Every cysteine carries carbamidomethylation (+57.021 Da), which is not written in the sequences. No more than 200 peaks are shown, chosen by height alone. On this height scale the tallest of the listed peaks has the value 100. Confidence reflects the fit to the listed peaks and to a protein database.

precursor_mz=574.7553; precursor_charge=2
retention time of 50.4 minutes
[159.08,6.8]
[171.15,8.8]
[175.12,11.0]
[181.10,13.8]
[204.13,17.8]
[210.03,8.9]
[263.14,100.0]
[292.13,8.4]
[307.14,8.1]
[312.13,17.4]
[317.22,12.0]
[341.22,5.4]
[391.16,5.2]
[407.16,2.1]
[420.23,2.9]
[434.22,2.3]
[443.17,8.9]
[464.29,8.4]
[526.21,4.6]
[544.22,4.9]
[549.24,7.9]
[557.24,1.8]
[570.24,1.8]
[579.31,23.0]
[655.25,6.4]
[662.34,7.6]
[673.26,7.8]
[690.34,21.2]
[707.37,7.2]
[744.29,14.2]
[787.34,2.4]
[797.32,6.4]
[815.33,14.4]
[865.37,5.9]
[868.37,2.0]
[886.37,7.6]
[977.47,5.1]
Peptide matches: {"SSHMTEAAAPF": 0.99}
Molecular formula: C49H73N13O17S | Monoisotopic mass: 1147.4968 Da | Precursor mass error: -0.7 ppm | Bond coverage: 7 of 10 | Protein's organism: Salmo salar | Observed mass: 1147.496 Da | Order taken from the database: S1-H3, P10-F11
Peak assignments:
mz,ion
263.14,y2
312.13,b3
443.17,b4
544.22,b5
673.26,b6
744.29,b7
815.33,b8
886.37,b9
526.21,b5-H2O
655.25,b6-H2O
797.32,b8-H2O
868.37,b9-H2O
787.34,a8

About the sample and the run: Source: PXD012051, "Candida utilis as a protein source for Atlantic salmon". Species of origin: Salmo salar. Sample conditions: material: blood plasma. Proteolytic enzyme: trypsin. These spectra were measured on Q Exactive.